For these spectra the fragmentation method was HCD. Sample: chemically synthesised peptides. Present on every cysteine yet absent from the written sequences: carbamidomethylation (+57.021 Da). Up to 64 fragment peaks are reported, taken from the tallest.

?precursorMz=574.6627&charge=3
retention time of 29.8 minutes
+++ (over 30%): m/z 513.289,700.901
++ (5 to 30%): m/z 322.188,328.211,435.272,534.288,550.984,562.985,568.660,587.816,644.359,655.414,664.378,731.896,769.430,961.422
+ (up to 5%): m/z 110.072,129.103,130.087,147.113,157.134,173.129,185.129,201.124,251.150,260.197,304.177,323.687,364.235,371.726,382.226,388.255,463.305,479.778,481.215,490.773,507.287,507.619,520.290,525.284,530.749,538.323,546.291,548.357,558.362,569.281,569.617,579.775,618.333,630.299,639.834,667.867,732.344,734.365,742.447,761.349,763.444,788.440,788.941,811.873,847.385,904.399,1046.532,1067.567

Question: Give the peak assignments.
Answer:
110.072,Imm-H
129.103,y1-H2O
130.087,y1-NH3
147.113,y1
157.134,a2
185.129,b2
251.150,int(LH)
260.197,y2
304.177,b3-H2O
322.188,b3
328.211,y6++
364.235,int(LHL)
371.726,y7++
388.255,y3
435.272,b4
490.773,b9++
513.289,y14+++
525.284,b10-H2O++
534.288,b10++
548.357,b5
550.984,y15+++
558.362,y5
568.660,prec-H2O+++
587.816,y11++
618.333,b12++
644.359,y12++
655.414,y6
667.867,b13++
700.901,y13++
731.896,b14++
742.447,y7
769.430,y14++
788.440,b15++
788.941,b15++ 13C
1046.532,y10
1067.567,b10

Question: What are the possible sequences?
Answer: ALHLLKSGCSPAVQIK 99%